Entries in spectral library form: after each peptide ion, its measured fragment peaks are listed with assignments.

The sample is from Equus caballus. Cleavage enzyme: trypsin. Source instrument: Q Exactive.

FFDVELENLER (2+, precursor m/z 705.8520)
102.06	3	E immonium
103.06	4	?
110.07	3	?
120.08	100	F immonium
129.10	6	?
136.08	8	?
140.07	6	?
147.11	3	?
158.09	1	y1-NH3
170.10	2	?
175.12	14	y1
186.12	2	?
187.11	5	internal DV-CO
201.12	3	internal VE-CO
203.14	3	?
215.10	3	internal DV
215.14	3	internal EL-CO
217.10	1	?
229.12	4	internal VE
243.12	3	?
243.13	2	internal EL
263.10	4	internal FD
263.14	4	?
267.15	25	a2
277.16	2	?
287.14	4	y2-NH3
295.15	8	b2
344.15	4	internal DVE
350.17	2	?
356.16	1	?
363.19	3	?
410.17	14	b3
451.72	2	?
531.29	6	y4
649.32	7	?
660.33	7	y5
773.42	14	y6
823.40	2	?
884.45	4	y7-H2O
902.46	17	y7
1001.53	10	y8
1116.56	18	y9
1263.62	2	y10
Conf.: 99%